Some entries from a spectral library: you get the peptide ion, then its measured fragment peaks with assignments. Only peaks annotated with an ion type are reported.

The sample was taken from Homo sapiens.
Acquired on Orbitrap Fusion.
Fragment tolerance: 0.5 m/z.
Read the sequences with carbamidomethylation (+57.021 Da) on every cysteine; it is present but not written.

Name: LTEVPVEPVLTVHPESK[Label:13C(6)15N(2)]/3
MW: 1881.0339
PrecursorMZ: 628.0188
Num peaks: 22
155.11 246 y1
187.11 163 a2
197.13 999 b2-H2O
215.13 193 b2
242.18 166 y2
326.15 856 b3-H2O
344.16 201 b3
468.25 360 y4
522.28 99 b5-H2O
605.25 167 y5
606.19 82 y5 iso1
613.37 124 y11-H2O(2+)
704.38 95 y6
720.65 96 y13(2+)
805.43 154 y7
918.49 180 y8
919.44 91 y8 iso1
1017.51 122 y9
1114.56 647 y10
1115.59 295 y10 iso1
1243.64 151 y11
1244.62 117 y11 iso1
Confidence in the match: very high, 99%

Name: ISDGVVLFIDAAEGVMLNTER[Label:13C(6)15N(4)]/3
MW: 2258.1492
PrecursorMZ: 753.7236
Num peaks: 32
173.06 84 a2
185.14 190 y1
201.09 145 b2
314.24 82 y2
373.09 68 b4
387.20 74 y6(2+)
415.27 115 y3
444.26 135 a5
472.32 179 b5
512.22 86 y4-NH3
529.29 481 y4
543.36 91 a6
553.32 95 b6-H2O
571.32 266 b6
572.31 105 b6 iso1
642.35 633 y5
643.38 219 y5 iso1
684.40 162 b7
773.40 999 y6
774.35 371 y6 iso1
831.47 213 b8
832.50 113 b8 iso1
872.45 234 y7
873.41 83 y7 iso1
929.48 851 y8
930.47 398 y8 iso1
1058.54 434 y9
1129.54 268 y10
1200.61 95 y11
1201.58 110 b12
1315.61 198 y12
1316.61 123 y12 iso1
Confidence in the match: very high, 99%

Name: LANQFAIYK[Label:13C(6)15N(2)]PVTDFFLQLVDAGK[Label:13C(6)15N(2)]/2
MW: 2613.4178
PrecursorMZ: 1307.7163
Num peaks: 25
185.02 224 b2
212.17 232 y2
283.14 450 y3
299.16 365 b3
398.20 499 y4
427.25 395 b4
497.29 615 y5
546.30 215 a5
557.31 311 b5-NH3
574.31 370 b5
610.34 353 y6
628.30 548 b6-NH3
645.28 646 b6
646.42 261 b6 iso1
738.51 211 y7
741.35 352 b7-NH3
758.49 279 b7
904.52 223 b8-NH3
1059.76 294 b18(2+)
1145.56 227 y10
1557.84 993 y14
1558.83 999 y14 iso1
1693.90 380 y15
1694.91 220 y15 iso1
1856.95 239 y16
Confidence in the match: very high, 99%

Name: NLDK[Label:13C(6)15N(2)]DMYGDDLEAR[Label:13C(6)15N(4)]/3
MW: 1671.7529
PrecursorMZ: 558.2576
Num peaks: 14
185.12 669 y1
200.11 761 a2
256.16 654 y2
298.14 345 b5(2+) or y5-H2O(2+)
385.25 722 y3
498.32 777 y4
499.31 316 y4 iso1
594.33 253 b5
613.41 815 y5
725.42 290 b6
728.35 302 y6
785.34 999 y7
786.29 505 y7 iso1
948.45 323 y8
Confidence in the match: very high, 99%

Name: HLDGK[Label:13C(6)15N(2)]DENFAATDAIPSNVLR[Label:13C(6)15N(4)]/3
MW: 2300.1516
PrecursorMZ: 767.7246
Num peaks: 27
185.08 240 y1
223.14 195 a2
234.10 76 b2-NH3
251.10 188 b2
348.30 138 y6(2+)
459.34 81 b8(2+)
511.20 76 y4
559.43 111 b10-H2O(2+) or b5
568.29 119 b10(2+)
598.28 94 y5
677.38 112 y6-H2O
695.36 999 y6
696.38 343 y6 iso1
711.87 138 b13(2+)
803.33 88 b7
808.40 172 y7
879.49 376 y8
880.45 80 y8 iso1
994.44 270 y9
995.57 92 y9 iso1
1095.52 274 y10
1096.56 97 y10 iso1
1135.54 97 b10
1166.59 224 y11
1167.52 95 y11 iso1
1237.62 163 y12
1238.65 95 y12 iso1
Confidence in the match: very high, 99%

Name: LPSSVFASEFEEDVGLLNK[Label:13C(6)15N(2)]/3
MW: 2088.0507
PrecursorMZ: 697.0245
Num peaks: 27
211.08 199 b2
252.09 199 y2-NH3
269.16 857 y2
298.21 147 b3
367.14 152 b4-H2O
382.20 569 y3
385.13 247 b4
456.23 211 a5
466.26 201 b5-H2O
484.30 287 b5
495.34 240 y4
552.36 999 y5
553.33 226 y5 iso1
631.36 291 b6
651.43 544 y6
702.41 284 b7
766.47 487 y7
767.40 200 y7 iso1
771.37 207 b8-H2O
895.47 513 y8
918.43 402 b9
919.38 218 b9 iso1
1006.51 149 y9-H2O
1024.47 478 y9
1025.51 249 y9 iso1
1065.51 240 b10
1171.52 219 y10
Confidence in the match: very high, 99%